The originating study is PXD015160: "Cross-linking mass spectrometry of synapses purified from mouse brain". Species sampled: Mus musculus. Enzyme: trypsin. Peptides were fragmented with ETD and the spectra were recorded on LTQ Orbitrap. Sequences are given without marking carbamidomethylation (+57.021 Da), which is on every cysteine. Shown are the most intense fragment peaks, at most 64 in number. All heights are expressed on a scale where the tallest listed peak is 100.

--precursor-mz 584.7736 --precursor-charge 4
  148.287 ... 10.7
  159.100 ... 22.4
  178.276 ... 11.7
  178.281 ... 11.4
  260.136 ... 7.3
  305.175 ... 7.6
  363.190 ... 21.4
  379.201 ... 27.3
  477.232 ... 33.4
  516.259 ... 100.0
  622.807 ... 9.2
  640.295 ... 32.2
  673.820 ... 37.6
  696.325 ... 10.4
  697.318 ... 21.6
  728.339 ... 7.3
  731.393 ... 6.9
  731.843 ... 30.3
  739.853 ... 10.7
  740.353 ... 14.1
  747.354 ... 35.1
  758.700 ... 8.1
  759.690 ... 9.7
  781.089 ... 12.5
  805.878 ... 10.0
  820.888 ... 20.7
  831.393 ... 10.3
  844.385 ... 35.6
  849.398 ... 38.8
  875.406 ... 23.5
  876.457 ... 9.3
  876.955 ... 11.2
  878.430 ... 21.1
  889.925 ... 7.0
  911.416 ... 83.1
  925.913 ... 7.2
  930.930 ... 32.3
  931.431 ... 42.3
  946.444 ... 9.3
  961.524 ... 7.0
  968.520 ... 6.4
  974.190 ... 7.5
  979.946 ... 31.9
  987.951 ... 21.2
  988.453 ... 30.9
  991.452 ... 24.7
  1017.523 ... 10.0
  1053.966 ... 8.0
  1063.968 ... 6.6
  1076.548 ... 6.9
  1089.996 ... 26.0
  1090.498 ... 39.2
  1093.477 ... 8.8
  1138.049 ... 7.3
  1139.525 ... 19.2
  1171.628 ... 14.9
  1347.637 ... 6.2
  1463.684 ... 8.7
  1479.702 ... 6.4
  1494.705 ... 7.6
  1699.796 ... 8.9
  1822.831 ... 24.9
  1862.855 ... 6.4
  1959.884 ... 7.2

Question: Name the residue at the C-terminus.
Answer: R, arginine.

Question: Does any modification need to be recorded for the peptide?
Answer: Yes; oxidation on M3 and oxidation on M9.

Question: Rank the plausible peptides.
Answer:
* TIM[Oxidation]HDPFAM[Oxidation]RPFFGYNFGR 99%

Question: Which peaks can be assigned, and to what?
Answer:
159.100	z1 +R
363.190	z3 +FG
477.232	z4 +N
640.295	z5 +Y
697.318	z6 +G
844.385	z7 +F
991.452	z8 +F
622.807	z10++ +RP
696.325	z11++ +M[Oxidation]
731.843	z12++ +A
911.416	z15++ +DPF
979.946	z16++ +H
379.201	c3 +TIM[Oxidation]
516.259	c4 +H
728.339	c6 +DP
875.406	c7 +F
946.444	c8 +A
1093.477	c9 +M[Oxidation]
673.820	c11++ +RP
747.354	c12++ +F
820.888	c13++ +F
849.398	c14++ +G
930.930	c15++ +Y
987.951	c16++ +N
1089.996	c18++ +FG
1463.684	z12+H
1822.831	z15+H
1959.884	z16+H
931.431	c15++ isotope
988.453	c16++ isotope
1090.498	c18++ isotope

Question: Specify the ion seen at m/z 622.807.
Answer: m/z 622.807 is z10++: the last 10 residues (RPFFGYNFGR), charge 2+.

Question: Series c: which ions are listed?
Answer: c3, c4, c6, c7, c8, c9, c11, c12, c13, c14, c15, c16 and c18.